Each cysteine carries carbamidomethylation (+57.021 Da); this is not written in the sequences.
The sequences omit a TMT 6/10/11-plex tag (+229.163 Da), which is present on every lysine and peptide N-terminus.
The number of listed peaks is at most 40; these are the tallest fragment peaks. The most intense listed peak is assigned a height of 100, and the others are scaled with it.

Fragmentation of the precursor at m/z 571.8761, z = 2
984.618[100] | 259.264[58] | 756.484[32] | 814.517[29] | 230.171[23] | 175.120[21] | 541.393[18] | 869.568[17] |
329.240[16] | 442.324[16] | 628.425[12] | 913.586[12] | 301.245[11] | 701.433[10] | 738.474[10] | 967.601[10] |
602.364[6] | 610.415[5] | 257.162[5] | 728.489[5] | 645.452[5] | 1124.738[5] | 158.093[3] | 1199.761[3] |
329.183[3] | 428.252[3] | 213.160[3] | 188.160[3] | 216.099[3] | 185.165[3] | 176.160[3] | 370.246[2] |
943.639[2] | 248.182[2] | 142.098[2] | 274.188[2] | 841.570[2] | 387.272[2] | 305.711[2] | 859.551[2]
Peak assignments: 175.120 [y(1)], 274.188 [y(2)], 387.272 [y(3)], 602.364 [y(5)], 701.433 [y(6)], 814.517 [y(7)], 329.240 [b(1)], 442.324 [b(2)], 541.393 [b(3)], 628.425 [b(4)], 756.484 [b(5)], 869.568 [b(6)], 158.093 [y(1)-17], 257.162 [y(2)-17], 370.246 [y(3)-17], 610.415 [b(4)-18], 738.474 [b(5)-18], 301.245 [a(1)], 728.489 [a(5)], 841.570 [a(6)], 185.165 [internal IV-28], 213.160 [internal IV], 216.099 [internal SQ], 329.183 [internal SQL], 428.252 [internal IVSQ], 230.171 [intact tag]
Proposed sequence: VIVSQLVR [almost certain]
Formula: C49[13C]4H96N13[15N]O13 | Monoisotopic mass: 1141.7386 Da | Protein's organism: Bacillus subtilis | Precursor neutral mass: 1141.738 Da | Residues whose order the peaks leave open: none

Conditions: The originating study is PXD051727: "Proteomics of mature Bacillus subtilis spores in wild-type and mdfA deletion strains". Sample source (organism): Bacillus subtilis PY79. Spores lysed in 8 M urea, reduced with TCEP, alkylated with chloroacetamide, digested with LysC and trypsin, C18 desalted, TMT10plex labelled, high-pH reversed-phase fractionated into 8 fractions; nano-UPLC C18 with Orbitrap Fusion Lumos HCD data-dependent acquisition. The enzyme used for digestion was trypsin.